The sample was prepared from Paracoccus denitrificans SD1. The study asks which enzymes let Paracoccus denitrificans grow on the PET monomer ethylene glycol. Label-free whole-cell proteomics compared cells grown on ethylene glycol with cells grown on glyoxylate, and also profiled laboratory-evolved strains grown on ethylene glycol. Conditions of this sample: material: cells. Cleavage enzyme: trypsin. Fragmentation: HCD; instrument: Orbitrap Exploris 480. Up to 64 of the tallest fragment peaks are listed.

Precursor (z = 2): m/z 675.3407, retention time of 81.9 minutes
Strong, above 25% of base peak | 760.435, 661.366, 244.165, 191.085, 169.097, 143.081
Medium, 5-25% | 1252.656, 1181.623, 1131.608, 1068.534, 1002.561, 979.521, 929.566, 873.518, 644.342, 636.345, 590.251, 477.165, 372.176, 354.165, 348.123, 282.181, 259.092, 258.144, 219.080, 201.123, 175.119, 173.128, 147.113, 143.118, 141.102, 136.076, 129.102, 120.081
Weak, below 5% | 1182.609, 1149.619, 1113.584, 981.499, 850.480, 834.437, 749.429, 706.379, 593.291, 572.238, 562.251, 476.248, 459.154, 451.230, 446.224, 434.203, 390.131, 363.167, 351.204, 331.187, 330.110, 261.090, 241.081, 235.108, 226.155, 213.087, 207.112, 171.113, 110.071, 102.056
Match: SMEELVPIFER
Probability correct: 99%
Mods: none | Precursor error: -2.1 ppm | Intensity explained: 57% | Backbone bonds with an ion: 7 of 10 | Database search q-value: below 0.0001 | Organism: Paracoccus denitrificans
Fragment annotation: 175.119 = y1+ +R, 451.230 = y3+ +FE, 661.366 = y5+ +PI, 331.187 = y5++, 760.435 = y6+ +V, 873.518 = y7+ +L, 1002.561 = y8+ +E, 1131.608 = y9+ +E, 219.080 = b2+ +SM, 348.123 = b3+ +E, 477.165 = b4+ +E, 590.251 = b5+ +L, 434.203 = y3-NH3+, 644.342 = y5-NH3+, 1113.584 = y9-H2O+, 330.110 = b3-H2O+, 459.154 = b4-H2O+, 572.238 = b5-H2O+, 191.085 = a2+, 562.251 = a5+, 241.081 = EE-H2O internal, 259.092 = EE internal, 261.090 = ME internal, 354.165 = EEL-H2O internal, 372.176 = EEL internal, 390.131 = MEE internal, 102.056 = imm(E), 120.081 = imm(F)